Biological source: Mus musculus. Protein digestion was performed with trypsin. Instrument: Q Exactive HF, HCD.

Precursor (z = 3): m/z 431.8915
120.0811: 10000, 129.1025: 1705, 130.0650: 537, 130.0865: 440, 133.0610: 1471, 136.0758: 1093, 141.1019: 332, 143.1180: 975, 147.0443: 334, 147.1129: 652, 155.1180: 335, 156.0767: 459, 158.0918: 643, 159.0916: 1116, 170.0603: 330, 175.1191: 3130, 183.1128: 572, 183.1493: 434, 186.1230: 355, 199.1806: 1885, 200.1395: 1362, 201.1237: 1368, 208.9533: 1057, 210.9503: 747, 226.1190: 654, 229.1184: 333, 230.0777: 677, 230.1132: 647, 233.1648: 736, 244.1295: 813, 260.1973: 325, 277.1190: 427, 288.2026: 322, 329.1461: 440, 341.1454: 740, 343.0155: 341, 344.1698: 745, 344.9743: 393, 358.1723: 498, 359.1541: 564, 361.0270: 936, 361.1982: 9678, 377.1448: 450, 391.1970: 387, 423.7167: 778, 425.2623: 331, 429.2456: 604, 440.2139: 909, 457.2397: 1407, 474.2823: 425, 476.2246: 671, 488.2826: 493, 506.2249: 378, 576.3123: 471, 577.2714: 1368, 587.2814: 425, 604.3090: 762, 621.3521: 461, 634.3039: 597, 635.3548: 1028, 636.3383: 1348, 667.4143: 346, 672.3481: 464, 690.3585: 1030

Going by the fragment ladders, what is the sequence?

Precursor neutral mass is 1292.653 Da (m/z 431.8915, charge state 3+).

y series (read from the C-terminus; start 19.018, water plus a proton):
y1 175.1191: +156.1013 = R
y2 361.1982: +186.0791 = W
y3 476.2246: +115.0264 = D
y4 577.2714: +101.0468 = T
y5 690.3585: +113.0871 = L/I
Intact peptide (MH+) less the final y ion: 603.30 = a stretch that the mass alone does not identify

b ladder from the N-terminus, baseline proton = 1.007:
b2 244.1295: +243.1222 = tentatively D + K, or R + S, order unknown
b3 358.1723: +114.0428 = N
b4 457.2397: +99.0674 = V
b5 604.3090: +147.0693 = F

Sequence with mass gaps: [243.1222]NVFLTDWR. Read L as L or I.

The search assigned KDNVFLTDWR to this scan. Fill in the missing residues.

The gap of 243.1222 is KD, calculated 243.122.
Calculated mass 1292.651 Da; observed 1292.653 Da.

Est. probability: 0.99
Interpreted peaks: [(120.08, "Imm-F"), (158.09, "y1-17"), (159.09, "Imm-W"), (175.12, "y1"), (226.12, "b2-18"), (230.08, "internal-DN"), (244.13, "b2"), (329.15, "internal-DNV"), (341.15, "b3-17"), (344.17, "y2-17"), (358.17, "b3"), (361.20, "y2"), (429.25, "a4"), (440.21, "b4-17"), (457.24, "b4"), (476.22, "y3"), (576.31, "a5"), (577.27, "y4"), (587.28, "b5-17"), (604.31, "b5"), (672.35, "y5-18"), (690.36, "y5")]